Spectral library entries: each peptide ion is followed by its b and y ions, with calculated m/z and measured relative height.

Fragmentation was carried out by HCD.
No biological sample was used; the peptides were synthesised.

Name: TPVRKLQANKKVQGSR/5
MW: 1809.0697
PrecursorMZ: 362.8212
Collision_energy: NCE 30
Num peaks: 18
175.1190 19 y1
262.1510 18 y2
273.6534 13 y5 2+
319.1725 100 y3
337.7008 19 y6 2+
401.7483 30 y7 2+
410.2422 11 y11 3+
447.2310 96 y4
452.9405 10 y12 3+
454.2773 14 b4
458.7698 21 y8 2+
494.2883 53 y9 2+
504.9742 24 y13 3+
537.9970 66 y14 3+
546.2994 76 y5
558.3176 11 y10 2+
582.3722 15 b5
674.3944 28 y6

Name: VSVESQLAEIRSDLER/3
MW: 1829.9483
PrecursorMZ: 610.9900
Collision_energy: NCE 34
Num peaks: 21
175.1190 35 y1
187.1077 31 b2
286.1761 3 b3
304.1616 2 y2
415.2187 5 b4
417.2456 26 y3
444.7485 12 y7 2+
502.2508 3 b5
509.2698 6 y8 2+
532.2725 3 y4
544.7884 17 y9 2+
601.3304 18 y10 2+
619.3046 7 y5
630.3093 6 b6
665.3597 14 y11 2+
708.8757 86 y12 2+
764.4043 19 b14 2+
773.3970 100 y13 2+
814.4305 4 b8
822.9312 59 y14 2+
866.4472 86 y15 2+

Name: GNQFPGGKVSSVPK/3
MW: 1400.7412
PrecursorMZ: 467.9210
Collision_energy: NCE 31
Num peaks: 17
147.1128 7 y1
172.0717 13 b2
244.1656 45 y2
300.1302 6 b3
343.2340 1 y3
401.2451 2 y8 2+
429.7558 13 y9 2+
430.2660 5 y4
447.1987 1 b4
478.2822 100 y10 2+
517.2980 8 y5
551.8164 19 y11 2+
615.8457 2 y12 2+
616.3665 9 y6
801.4828 2 y8
858.5043 8 y9
955.5571 11 y10

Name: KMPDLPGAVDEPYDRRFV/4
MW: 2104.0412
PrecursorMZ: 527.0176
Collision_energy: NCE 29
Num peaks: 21
118.0863 43 y1
260.1427 3 b2
265.1547 2 y2
289.1821 5 y4 2+
341.6833 4 b6 2+
370.1940 6 b7 2+
405.7126 5 b8 2+
472.2224 25 b4
476.7536 24 y7 2+
507.5879 100 y13 3+
541.2749 35 y8 2+
577.3569 5 y4
585.3065 35 b5
598.7884 52 y9 2+
648.3226 38 y10 2+
663.3280 6 b17 3+
683.8411 29 y11 2+
712.3519 98 y12 2+
739.3807 15 b7
760.8782 42 y13 2+
810.4178 11 b8

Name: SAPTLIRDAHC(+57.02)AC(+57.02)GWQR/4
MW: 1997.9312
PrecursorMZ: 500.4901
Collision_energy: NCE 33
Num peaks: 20
159.0764 63 b2
175.1190 43 y1
303.1775 7 y2
469.1920 9 y7 2+
470.2609 7 b5
489.2568 17 y3
537.7214 17 y8 2+
546.2783 83 y4
548.2612 23 y13 3+
573.2400 22 y9 2+
581.9437 39 y14 3+
614.2946 86 y15 3+
706.3090 72 y5
708.8040 8 y11 2+
739.4461 7 b7
765.3461 17 y12 2+
777.3461 74 y6
821.8881 49 y13 2+
872.4119 100 y14 2+
937.3767 68 y7

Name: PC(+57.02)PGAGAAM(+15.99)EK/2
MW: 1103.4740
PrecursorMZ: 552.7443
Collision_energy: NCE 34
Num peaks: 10
258.0907 83 b2
424.2025 16 y9 2+
483.2020 5 b5
494.2279 3 y4
504.2179 18 y10 2+
622.2865 4 y6
693.3236 3 y7
750.3451 7 y8
847.3978 100 y9
1007.4285 3 y10

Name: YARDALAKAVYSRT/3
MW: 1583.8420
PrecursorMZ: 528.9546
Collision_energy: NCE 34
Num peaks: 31
120.0655 1 y1
235.1077 2 b2
253.6215 1 b4 2+
263.6346 1 y4 2+
276.1666 1 y2
289.1401 2 b5 2+
313.1689 1 y5 2+
345.6821 1 b6 2+
363.1987 12 y3
391.2088 3 b3
412.7349 12 y7 2+
445.2481 5 b8 2+
448.2534 3 y8 2+
480.7667 41 b9 2+
506.2358 9 b4
526.2620 64 y4
530.3009 6 b10 2+
540.3140 3 y10 2+
577.2729 18 b5
597.8275 2 y11 2+
611.8326 1 b11 2+
625.3304 67 y5
690.3569 42 b6
696.3675 100 y6
711.3966 2 y13 2+
733.3992 31 b13 2+
761.3940 74 b7
824.4625 13 y7
889.4890 13 b8
895.4996 5 y8
960.5261 2 b9

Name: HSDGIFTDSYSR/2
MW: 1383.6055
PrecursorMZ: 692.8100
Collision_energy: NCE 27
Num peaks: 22
175.1190 11 y1
225.0982 100 b2
262.1510 3 y2
340.1252 29 b3
397.1466 11 b4
425.2143 2 y3
510.2307 43 b5
512.2463 61 y4
624.2806 2 y11 2+
627.2733 11 y5
657.2991 14 b6
728.3210 25 y6
758.3468 3 b7
873.3737 22 b8
875.3893 70 y7
960.4058 3 b9
988.4734 7 y8
1045.4949 46 y9
1123.4691 3 b10
1160.5219 80 y10
1210.5011 2 b11
1247.5538 90 y11

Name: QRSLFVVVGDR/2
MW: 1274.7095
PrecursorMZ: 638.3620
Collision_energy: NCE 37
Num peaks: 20
175.1190 100 y1
285.1670 15 b2
290.1459 3 y2
347.1674 16 y3
366.2136 2 b6 2+
372.1990 5 b3
446.2358 20 y4
485.2831 4 b4
545.3042 30 y5
574.3328 6 y10 2+
632.3515 16 b5
644.3726 31 y6
731.4199 31 b6
791.4410 33 y7
830.4883 27 b7
904.5251 15 y8
929.5567 11 b8
986.5782 4 b9
991.5571 58 y9
1101.6051 38 b10

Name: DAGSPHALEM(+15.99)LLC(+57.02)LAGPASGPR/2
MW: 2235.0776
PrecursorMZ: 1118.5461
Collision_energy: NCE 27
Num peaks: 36
175.1190 2 y1
187.0713 2 b2
244.0928 2 b3
272.1717 4 y2
329.1932 10 y3
331.1248 2 b4
416.2252 7 y4
428.1776 2 b5
565.2365 20 b6
584.3151 18 y6
636.2736 33 b7
641.3365 54 y7
712.3737 27 y8
749.3577 30 b8
825.4577 14 y9
878.4003 18 b9
904.9609 9 y17 2+
953.4873 100 y18 2+
985.4884 35 y10
997.0034 7 y19 2+
1025.5140 19 y20 2+
1061.0326 44 y21 2+
1098.5724 25 y11
1138.5198 12 b11
1211.6565 13 y12
1251.6038 19 b12
1358.6919 13 y13
1411.6344 7 b13
1487.7345 22 y14
1524.7185 10 b14
1595.7556 17 b15
1600.8186 21 y15
1652.7771 8 b16
1671.8557 16 y16
1808.9146 3 y17
1907.8990 3 b19

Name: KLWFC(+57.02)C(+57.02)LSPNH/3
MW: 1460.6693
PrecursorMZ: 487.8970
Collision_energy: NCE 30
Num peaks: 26
156.0768 57 y1
184.0899 8 y3 2+
227.6059 10 y4 2+
242.1863 10 b2
270.1197 23 y2
284.1479 1 y5 2+
288.1707 1 b4 2+
364.1632 5 y6 2+
367.1725 79 y3
368.1860 19 b5 2+
428.2656 18 b3
444.1786 10 y7 2+
448.2013 2 b6 2+
454.2045 100 y4
504.7433 1 b7 2+
517.7128 4 y8 2+
548.2593 4 b8 2+
567.2885 25 y5
575.3340 32 b4
610.7524 1 y9 2+
727.3192 18 y6
735.3647 20 b5
887.3499 3 y7
895.3953 23 b6
1008.4794 4 b7
1034.4182 1 y8

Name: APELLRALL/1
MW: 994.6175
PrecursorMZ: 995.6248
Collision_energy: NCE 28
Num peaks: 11
298.1397 11 b3
411.2238 17 b4
472.3242 11 y4
524.3079 18 b5
585.4083 5 y5
680.4090 89 b6
698.4923 100 y6
751.4461 30 b7
827.5349 26 y7
864.5302 57 b8
924.5877 6 y8

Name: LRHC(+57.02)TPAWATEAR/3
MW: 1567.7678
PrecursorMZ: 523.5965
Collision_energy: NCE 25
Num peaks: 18
175.1190 23 y1
246.1561 8 y2
334.6685 34 b5 2+
367.1850 24 y6 2+
375.1987 9 y3
418.7134 71 b7 2+
451.2299 63 y8 2+
476.2463 63 y4
501.7538 14 y9 2+
511.7531 53 b8 2+
547.2716 100 b9 2+
547.2834 100 y5
567.2820 11 b4
668.3297 44 b5
733.3628 69 y6
804.3999 25 y7
836.4196 39 b7
901.4526 32 y8

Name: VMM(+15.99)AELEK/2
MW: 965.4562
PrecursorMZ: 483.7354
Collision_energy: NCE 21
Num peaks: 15
147.1128 6 y1
231.1162 39 b2
276.1554 3 y2
368.6809 9 y6 2+
378.1516 11 b3
389.2395 4 y3
434.2012 57 y7 2+
449.1887 2 b4
518.2820 4 y4
578.2313 2 b5
589.3192 26 y5
691.3154 2 b6
736.3546 100 y6
820.3579 3 b7
867.3951 25 y7